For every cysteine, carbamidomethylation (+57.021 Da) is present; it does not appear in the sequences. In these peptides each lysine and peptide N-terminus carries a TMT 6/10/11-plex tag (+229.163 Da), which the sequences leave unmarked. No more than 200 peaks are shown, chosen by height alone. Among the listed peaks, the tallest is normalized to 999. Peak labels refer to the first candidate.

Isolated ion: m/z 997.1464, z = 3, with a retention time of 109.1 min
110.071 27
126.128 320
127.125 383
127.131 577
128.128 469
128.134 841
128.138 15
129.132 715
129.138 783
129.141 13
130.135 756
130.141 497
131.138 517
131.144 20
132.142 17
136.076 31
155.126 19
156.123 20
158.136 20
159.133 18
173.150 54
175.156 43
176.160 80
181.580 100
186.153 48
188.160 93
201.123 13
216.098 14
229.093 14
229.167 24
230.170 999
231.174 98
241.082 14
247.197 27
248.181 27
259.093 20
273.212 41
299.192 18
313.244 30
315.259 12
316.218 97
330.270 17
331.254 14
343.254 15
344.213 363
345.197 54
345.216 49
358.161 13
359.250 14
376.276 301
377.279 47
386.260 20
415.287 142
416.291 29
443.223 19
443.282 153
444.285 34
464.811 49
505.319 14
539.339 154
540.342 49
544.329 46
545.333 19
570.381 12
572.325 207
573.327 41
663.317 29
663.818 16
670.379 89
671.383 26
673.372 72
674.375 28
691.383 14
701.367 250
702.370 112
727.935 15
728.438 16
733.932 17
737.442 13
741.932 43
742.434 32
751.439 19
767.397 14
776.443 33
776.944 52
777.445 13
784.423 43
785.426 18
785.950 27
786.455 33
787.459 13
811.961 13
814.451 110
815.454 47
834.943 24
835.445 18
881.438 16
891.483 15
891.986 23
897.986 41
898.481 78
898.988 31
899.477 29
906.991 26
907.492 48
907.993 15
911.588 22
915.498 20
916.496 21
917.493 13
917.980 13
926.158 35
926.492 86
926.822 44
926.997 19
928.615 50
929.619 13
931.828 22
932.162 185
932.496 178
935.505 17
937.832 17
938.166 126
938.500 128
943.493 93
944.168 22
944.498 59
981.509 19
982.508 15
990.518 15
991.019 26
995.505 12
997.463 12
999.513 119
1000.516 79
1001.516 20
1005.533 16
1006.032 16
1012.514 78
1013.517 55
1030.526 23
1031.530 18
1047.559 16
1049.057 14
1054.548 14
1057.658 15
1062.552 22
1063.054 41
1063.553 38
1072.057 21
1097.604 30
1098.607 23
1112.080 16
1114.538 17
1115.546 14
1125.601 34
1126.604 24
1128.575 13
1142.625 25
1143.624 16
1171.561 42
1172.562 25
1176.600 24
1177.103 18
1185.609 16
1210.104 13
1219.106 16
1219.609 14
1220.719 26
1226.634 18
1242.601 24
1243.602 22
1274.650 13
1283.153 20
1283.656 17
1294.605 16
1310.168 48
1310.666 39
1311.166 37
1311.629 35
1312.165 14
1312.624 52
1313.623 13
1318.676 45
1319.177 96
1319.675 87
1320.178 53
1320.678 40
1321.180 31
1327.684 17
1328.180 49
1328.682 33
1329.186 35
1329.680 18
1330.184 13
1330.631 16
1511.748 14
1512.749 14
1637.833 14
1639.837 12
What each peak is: reporter ion (126.128) | reporter ion (127.125) | reporter ion (127.131) | reporter ion (128.128) | reporter ion (128.134) | reporter ion (128.138) | reporter ion (129.132) | reporter ion (129.138) | reporter ion (129.141) | reporter ion (130.135) | reporter ion (130.141) | reporter ion (131.138) | reporter ion (131.144) | reporter ion isotope (132.142) | immonium Y (136.076) | TN internal (216.098) | NN internal (229.093) | tag ion (230.170) | tag ion isotope (231.174) | EE-H2O internal (241.082) | EE internal (259.093) | a1 (316.218) | b1 (344.213) | b1 isotope (345.216) | VEE internal (358.161) | y1-NH3 (359.250) | y1 (376.276) | y1 isotope (377.279) | a2 (415.287) | a2 isotope (416.291) | b2 (443.282) | b2 isotope (444.285) | y2 (539.339) | y2 isotope (540.342) | a3 (544.329) | a3 isotope (545.333) | b3 (572.325) | b3 isotope (573.327) | y3 (670.379) | y3 isotope (671.383) | a4 (673.372) | a4 isotope (674.375) | b4 (701.367) | b4 isotope (702.370) | b9-H3PO4++ (741.932) | b9-H3PO4++ isotope (742.434) | y4-NH3 (767.397) | y4 (784.423) | y4 isotope (785.426) | a5 (786.455) | a5 isotope (787.459) | b5 (814.451) | b5 isotope (815.454) | y11-H3PO4++ (834.943) | y11-H3PO4++ isotope (835.445) | y5-NH3 (881.438) | y12-H3PO4++ (891.483) | y12-H3PO4++ isotope (891.986) | a6 (915.498) | a6 isotope (916.496) | a6 2nd isotope (917.493) | b6 (943.493) | b6 isotope (944.498) | y6-H2O (981.509) | y6-H2O isotope (982.508) | y6 (999.513) | y6 isotope (1000.516) | y6 2nd isotope (1001.516) | b7-H3PO4 (1012.514) | b7-H3PO4 isotope (1013.517) | y7 (1114.538) | y7 isotope (1115.546) | b8-H3PO4 (1125.601) | b8-H3PO4 isotope (1126.604) | y8 (1171.561) | y8 isotope (1172.562) | y9 (1242.601) | y9 isotope (1243.602) | y10-H3PO4 (1311.629) | y10-H3PO4 isotope (1312.624) | y10-H3PO4 2nd isotope (1313.623)
Shortlist: {"NVEELES[Phospho]LKS[Phospho]AGDTNNMYK": 0.99}
PTMs: phosphorylation on S7 and phosphorylation on S10 | Calculated mass: 2988.4161 Da | Bond coverage: 14 of 18 | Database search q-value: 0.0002 | Taxon: Plasmodium falciparum | Measured neutral mass: 2988.417 Da | Residues the ladder does not order: S7-S10, T14-N15

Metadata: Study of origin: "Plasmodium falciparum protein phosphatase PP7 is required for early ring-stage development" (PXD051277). The sample comes from Plasmodium falciparum 3D7. Sample conditions: strain: 3D7 DiCre PP7-HA:loxP; material: schizonts (saponin-lysed parasite pellet); medium: RPMI 1640 with Albumax II in human erythrocytes; extract: SMOAC phosphopeptide enrichment, basic reversed-phase fractionation; tmt channels: vehicle (DMSO) vs rapamycin-induced PP7 disruption, 5 each; fraction: fraction 4. The proteins were cleaved with trypsin. How were the spectra acquired? On Orbitrap Eclipse, using HCD.